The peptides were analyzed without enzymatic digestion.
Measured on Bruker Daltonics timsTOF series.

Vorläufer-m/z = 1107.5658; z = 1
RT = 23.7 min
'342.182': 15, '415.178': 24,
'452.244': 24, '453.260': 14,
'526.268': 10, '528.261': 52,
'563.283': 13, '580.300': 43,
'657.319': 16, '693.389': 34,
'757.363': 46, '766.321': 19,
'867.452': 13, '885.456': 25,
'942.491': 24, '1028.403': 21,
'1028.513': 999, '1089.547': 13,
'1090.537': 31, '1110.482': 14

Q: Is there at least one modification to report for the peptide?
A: None.

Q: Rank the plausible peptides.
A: {"DVAEIQTKGF": 0.99}

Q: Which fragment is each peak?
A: 415.178: b4; 452.244: y4; 528.261: b5; 563.283: y5-NH3; 580.300: y5; 693.389: y6; 757.363: b7; 867.452: b8-H2O; 885.456: b8; 1089.547: precursor-H2O; 1090.537: precursor-NH3

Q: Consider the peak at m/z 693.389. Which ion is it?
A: The ion observed at m/z 693.389 is y6. It represents the last 6 residues (IQTKGF), charge 1+.

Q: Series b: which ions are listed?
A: b4, b5, b7 and b8.

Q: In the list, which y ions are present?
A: y4, y5 and y6.

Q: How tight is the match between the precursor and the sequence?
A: A theoretical m/z of 1107.5681 puts the error at -2.0 ppm.